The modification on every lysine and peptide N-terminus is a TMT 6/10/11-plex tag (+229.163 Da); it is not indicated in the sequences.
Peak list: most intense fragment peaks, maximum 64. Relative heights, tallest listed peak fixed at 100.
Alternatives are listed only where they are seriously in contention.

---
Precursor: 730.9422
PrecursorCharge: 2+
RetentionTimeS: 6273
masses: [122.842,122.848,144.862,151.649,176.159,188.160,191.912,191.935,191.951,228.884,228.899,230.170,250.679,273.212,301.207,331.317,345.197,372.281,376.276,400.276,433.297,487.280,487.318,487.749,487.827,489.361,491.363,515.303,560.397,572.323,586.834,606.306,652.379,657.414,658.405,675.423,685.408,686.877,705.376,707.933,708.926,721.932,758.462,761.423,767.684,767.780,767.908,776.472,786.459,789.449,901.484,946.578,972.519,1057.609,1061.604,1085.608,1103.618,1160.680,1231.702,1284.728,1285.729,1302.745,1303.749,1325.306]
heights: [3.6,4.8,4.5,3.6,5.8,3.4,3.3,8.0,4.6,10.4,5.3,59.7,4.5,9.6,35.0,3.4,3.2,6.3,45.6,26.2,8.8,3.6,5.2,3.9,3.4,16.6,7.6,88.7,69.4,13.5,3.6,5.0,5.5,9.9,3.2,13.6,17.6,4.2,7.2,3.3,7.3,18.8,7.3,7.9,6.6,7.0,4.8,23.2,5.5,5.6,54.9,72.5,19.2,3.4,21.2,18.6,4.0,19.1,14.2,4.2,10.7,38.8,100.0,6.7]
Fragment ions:
ion	m/z
intact tag	230.170
a_1	273.212
b_1	301.207
a_2	372.281
y_1	376.276
b_2	400.276
y_2	489.361
b_3	515.303
y_3	560.397
b_4	572.323
y_4-H2O	657.414
y_4	675.423
b_5	685.408
precursor-H2O++	721.932
y_5-H2O	758.462
y_5	776.472
b_6	786.459
b_7	901.484
y_7	946.578
b_8	972.519
a_9	1057.609
y_8	1061.604
b_9	1085.608
y_9	1160.680
Interpretation: AVDGITDALK
Probability: 99%
Mods: only the fixed ones
Elemental formula: C59[13C]8H115N13[15N]2O20
Calculated mass: 1459.8652 Da
Backbone bonds with an ion: 9 of 9
Protein match: Holliday junction branch migration complex subunit RuvA (ruvA, A1XC60)
Protein positions: 167-176
Taxon: Lacticaseibacillus rhamnosus
Observed mass: 1459.870 Da
Order not shown by the fragments: none

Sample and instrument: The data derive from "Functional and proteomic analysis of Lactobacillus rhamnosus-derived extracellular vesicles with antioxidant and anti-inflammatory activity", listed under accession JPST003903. organism=Lacticaseibacillus rhamnosus. The study compares the proteomes of naturally secreted extracellular vesicles (EVs) and artificially generated cell-derived vesicles (CDVs) from a water kefir isolate of Lactobacillus rhamnosus. The vesicle types were also compared in antioxidant and anti-inflammatory cell assays. Six samples were TMT 6-plex labelled and pooled into one LC-MS/MS run. The protease used was trypsin. MS2 fragmentation method: HCD.